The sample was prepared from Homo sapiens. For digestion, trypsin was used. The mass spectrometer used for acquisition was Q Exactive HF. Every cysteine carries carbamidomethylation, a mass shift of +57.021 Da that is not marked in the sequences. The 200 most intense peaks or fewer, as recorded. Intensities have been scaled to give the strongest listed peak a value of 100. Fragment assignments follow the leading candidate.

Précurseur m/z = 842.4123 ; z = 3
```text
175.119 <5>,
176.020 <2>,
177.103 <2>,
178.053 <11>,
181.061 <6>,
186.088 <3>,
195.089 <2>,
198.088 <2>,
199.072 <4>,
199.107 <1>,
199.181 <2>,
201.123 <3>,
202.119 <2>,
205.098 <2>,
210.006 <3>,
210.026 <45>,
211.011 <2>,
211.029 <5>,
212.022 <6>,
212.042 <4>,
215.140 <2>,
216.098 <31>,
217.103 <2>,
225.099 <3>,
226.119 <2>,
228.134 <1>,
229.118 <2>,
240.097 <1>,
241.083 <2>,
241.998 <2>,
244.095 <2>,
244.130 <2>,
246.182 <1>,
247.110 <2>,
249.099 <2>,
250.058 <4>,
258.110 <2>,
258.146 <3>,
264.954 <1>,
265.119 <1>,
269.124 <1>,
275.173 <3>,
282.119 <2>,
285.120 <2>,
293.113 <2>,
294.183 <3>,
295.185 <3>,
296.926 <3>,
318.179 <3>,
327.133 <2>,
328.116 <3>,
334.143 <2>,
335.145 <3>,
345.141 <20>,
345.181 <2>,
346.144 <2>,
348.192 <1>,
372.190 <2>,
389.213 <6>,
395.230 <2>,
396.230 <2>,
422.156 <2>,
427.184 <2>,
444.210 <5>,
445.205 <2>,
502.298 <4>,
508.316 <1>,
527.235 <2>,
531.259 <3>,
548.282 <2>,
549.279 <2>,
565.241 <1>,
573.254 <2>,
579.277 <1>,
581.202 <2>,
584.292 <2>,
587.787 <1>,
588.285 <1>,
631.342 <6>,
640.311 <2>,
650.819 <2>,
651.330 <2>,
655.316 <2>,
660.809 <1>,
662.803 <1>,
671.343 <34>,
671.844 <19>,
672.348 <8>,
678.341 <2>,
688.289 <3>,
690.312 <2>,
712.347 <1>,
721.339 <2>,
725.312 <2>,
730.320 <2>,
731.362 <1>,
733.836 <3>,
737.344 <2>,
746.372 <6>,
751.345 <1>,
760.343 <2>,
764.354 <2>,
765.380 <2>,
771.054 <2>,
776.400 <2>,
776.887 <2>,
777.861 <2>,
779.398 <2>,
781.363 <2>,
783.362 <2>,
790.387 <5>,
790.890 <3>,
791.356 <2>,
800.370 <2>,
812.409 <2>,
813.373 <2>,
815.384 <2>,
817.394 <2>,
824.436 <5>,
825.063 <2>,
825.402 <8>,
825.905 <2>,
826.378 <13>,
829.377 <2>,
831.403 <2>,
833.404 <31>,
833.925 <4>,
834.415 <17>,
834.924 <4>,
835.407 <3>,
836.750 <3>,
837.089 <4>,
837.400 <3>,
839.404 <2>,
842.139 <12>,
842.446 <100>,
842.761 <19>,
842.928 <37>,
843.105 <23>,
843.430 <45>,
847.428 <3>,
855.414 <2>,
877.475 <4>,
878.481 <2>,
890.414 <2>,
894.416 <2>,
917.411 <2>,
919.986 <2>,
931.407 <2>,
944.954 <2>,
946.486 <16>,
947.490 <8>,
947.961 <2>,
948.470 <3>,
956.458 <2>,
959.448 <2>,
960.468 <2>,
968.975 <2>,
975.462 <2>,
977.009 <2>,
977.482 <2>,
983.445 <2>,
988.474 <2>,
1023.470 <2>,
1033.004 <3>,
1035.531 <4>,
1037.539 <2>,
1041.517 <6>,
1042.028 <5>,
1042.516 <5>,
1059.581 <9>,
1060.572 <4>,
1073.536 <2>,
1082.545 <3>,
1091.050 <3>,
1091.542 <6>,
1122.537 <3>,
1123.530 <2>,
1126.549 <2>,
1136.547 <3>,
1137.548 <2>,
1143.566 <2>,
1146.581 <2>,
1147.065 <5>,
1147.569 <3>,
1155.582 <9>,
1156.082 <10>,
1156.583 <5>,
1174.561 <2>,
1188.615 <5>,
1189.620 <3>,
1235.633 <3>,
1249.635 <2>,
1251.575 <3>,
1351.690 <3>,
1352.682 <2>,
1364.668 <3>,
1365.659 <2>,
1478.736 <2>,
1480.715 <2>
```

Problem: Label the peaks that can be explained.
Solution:
- y(2), 275.17
- y(3), 389.21
- y(4), 502.30
- y(5), 631.34
- y(6), 746.37
- y(7), 833.40
- y(8), 946.49
- y(9), 1059.58
- y(10), 1188.62
- y(11), 1351.69
- y(12), 1480.72
- y(16)++, 977.01
- y(17)++, 1041.52
- y(18)++, 1091.05
- y(19)++, 1155.58
- b(2), 216.10
- b(3), 345.14
- b(4), 444.21
- b(5), 573.25
- b(6), 688.29
- b(8), 917.41
- b(10), 1174.56
- b(10)++, 587.79
- b(12)++, 733.84
- b(13)++, 790.39
- b(16)++, 947.96
- y(2)-NH3, 258.15
- y(3)-NH3, 372.19
- y(7)-H2O, 815.38
- y(17)-NH3++, 1033.00
- y(18)-NH3++, 1082.55
- y(19)-H2O++, 1146.58
- y(19)-NH3++, 1147.07
- b(2)-H2O, 198.09
- b(2)-NH3, 199.07
- b(3)-H2O, 327.13
- b(3)-NH3, 328.12
- b(4)-NH3, 427.18
- b(10)-NH3++, 579.28
- b(11)-NH3++, 660.81
- b(12)-NH3++, 725.31
- b(13)-H2O++, 781.36
- prec-NH3+++, 836.75
- internal-LS, 201.12
- internal-LN, 228.13
- internal-EV, 229.12
- internal-QE-H2O, 240.10
- internal-DK, 244.13
- internal-QE, 258.11
- internal-EY-CO, 265.12
- internal-EY, 293.11
- internal-DKT, 345.18
- internal-EYE, 422.16
- b(2) 13C, 217.10
- b(3) 13C, 346.14
- b(10)++ 13C, 588.29
- b(13)++ 13C, 790.89
- prec-NH3+++ 13C, 837.09
- y(8) 13C, 947.49
- b(16)++ 13C, 948.47
- y(19)-NH3++ 13C, 1147.57
- y(19)++ 13C, 1156.08
- y(19)++ 13C2, 1156.58
- y(10) 13C, 1189.62
- y(11) 13C, 1352.68

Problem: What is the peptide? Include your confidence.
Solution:
  SQEVEDKTKEYELLSDELNQK	very strong

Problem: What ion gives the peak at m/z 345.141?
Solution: You are looking at b(3) at m/z 345.141, which corresponds to the first 3 residues (SQE), charge 1+.

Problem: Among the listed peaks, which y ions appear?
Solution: y2, y3, y4, y5, y6, y7, y8, y9, y10, y11, y12, y16, y17, y18 and y19.

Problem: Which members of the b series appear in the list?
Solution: b2, b3, b4, b5, b6, b8, b10, b12, b13 and b16.

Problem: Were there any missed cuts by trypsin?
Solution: The sequence shows 2: after K7 and K9.